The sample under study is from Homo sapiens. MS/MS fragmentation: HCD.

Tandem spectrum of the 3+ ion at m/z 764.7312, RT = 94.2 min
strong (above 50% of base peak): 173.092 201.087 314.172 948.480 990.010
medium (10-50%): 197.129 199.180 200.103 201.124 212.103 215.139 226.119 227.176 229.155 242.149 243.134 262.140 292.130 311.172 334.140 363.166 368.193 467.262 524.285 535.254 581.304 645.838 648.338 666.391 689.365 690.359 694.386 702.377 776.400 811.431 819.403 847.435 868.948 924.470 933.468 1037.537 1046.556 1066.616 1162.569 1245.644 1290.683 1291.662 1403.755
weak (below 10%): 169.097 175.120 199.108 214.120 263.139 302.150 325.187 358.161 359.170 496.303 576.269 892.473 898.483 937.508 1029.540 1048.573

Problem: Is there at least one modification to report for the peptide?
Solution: Yes, the peptide is modified: deamidation on N11 and carbamidomethylation on C17.

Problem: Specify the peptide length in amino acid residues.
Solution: Peptide length = 20 residues.

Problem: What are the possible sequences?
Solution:
* AELLEDAFLKN(deam)VTAQIC(cam)IDK - almost certain, 99%

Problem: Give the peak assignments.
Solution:
| m/z | ion |
|---|---|
| 201.09 | b2 |
| 173.09 | a2 |
| 990.01 | y17^2 |
| 948.48 | y8 |
| 314.17 | b3 |
| 1046.56 | y18^2 |
| 1162.57 | y10 |
| 933.47 | y16^2 |
| 535.25 | y4 |
| 1290.68 | y11 |
| 868.95 | y15^2 |
| 776.40 | y6 |
| 847.44 | y7 |
| 262.14 | y2 |
| 648.34 | y5 |
| 811.43 | y14^2 |
| 199.18 | internal-LL-CO |
| 201.12 | internal-VT |
| 215.14 | internal-EL-CO |
| 227.18 | internal-LL |
| 243.13 | internal-EL |
| 1403.76 | y12 |
| 702.38 | y12^2 |
| 1037.54 | y18-H2O^2 |
| 524.29 | y9^2 |
| 645.84 | y11^2 |
| 924.47 | y16-H2O^2 |
| 242.15 | internal-QI |
| 334.14 | internal-DAF |
| 1245.64 | b11 |
| 200.10 | internal-AQ |
| 358.16 | internal-LED |
| 1029.54 | y9-H2O |

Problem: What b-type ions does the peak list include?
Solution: b2, b3 and b11.

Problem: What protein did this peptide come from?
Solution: Collagen alpha-1(VI) chain (COL6A1, P12109), residues 794 to 813.